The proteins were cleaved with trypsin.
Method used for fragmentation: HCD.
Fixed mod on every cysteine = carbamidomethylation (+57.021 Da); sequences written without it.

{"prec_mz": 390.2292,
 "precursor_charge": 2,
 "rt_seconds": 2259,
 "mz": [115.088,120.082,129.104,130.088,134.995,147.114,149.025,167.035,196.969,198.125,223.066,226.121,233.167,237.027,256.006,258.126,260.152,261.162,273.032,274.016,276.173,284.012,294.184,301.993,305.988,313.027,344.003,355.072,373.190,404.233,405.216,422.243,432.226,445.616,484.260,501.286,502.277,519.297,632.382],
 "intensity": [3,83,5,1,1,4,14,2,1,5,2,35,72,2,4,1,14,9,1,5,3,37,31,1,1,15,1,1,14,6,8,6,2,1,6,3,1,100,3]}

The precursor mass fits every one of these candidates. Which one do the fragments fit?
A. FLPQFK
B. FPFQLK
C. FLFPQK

Option A.

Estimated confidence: 0.99
Peak labels: 147.114 y1, 294.184 y2, 422.243 y3, 519.297 y4, 260.152 y4^2, 632.382 y5, 261.162 b2, 129.104 y1-18, 130.088 y1-17, 276.173 y2-18, 404.233 y3-18, 405.216 y3-17, 501.286 y4-18, 233.167 a2, 198.125 int PQ-28, 226.121 int PQ, 373.190 int PQF, 120.082 F immonium